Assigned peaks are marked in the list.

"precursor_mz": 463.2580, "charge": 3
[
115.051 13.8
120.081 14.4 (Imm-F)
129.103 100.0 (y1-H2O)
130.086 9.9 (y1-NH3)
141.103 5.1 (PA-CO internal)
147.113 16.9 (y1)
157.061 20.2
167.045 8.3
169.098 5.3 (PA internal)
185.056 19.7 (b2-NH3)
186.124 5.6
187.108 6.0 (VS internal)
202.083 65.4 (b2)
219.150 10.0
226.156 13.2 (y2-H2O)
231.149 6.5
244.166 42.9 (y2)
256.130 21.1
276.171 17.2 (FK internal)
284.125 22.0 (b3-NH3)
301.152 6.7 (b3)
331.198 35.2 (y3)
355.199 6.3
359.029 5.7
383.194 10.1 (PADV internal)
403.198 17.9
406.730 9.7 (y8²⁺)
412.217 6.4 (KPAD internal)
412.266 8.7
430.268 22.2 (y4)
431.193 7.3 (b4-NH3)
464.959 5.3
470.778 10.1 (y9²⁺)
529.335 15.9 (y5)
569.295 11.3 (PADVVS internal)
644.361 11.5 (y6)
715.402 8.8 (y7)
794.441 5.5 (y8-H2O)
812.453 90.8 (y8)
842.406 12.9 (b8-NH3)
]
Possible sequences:
1) SNVFKPADVVSPK (near certain)
Elemental formula: C63H102N16O19; Precursor mass error: +1.0 ppm; Share of listed intensity explained: 82%; From protein: C3a anaphylatoxin chemotactic receptor (C3AR1, Q16581); Location: 256-268; Taxon: Homo sapiens; Observed mass: 1386.752 Da; Order taken from the database: S1-N2

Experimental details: Sample origin: Homo sapiens. How were the ions fragmented? By HCD.